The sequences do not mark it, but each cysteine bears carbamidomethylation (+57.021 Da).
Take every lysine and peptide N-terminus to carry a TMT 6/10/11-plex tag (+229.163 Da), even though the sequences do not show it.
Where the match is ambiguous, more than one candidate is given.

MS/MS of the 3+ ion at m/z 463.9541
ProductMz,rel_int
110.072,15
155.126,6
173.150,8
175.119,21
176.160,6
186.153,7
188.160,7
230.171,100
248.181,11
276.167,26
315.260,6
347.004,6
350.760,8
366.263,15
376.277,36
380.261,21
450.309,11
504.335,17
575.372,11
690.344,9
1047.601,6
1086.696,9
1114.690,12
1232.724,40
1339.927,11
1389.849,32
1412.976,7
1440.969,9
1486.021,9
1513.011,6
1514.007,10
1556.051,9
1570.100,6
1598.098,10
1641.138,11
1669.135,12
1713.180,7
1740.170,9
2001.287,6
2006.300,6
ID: IKPSTETR, near certain, 98%
Modifications: only the fixed ones
Elemental formula: C55[13C]8H110N14[15N]2O18
Precursor error: +0.8 ppm
Cleavages seen: 4 of 7
Precursor neutral mass: 1388.840 Da
Assignments: 175.119 y1, 230.171 whole tag, 276.167 y2, 315.260 a1, 350.760 b2^2, 690.344 y6, 1047.601 y7, 1086.696 a6, 1114.690 b6, 1389.849 precursor

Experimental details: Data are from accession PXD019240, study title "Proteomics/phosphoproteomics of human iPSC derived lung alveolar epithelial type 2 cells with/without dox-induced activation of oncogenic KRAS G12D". Sampled organism(s): Homo sapiens. The sample: strain: iPSC line with NKX2-1 GFP and SFTPC tdTomato reporters; material: iPSC-derived alveolar epithelial type 2 cells; genotype: doxycycline-inducible KRAS G12D in AAVS1; extract: whole proteome; tmt mix: doxycycline vs vehicle. For digestion, trypsin was used. Instrument: Q Exactive HF-X. Charge deconvolution was applied to those fragments whose charge was readable.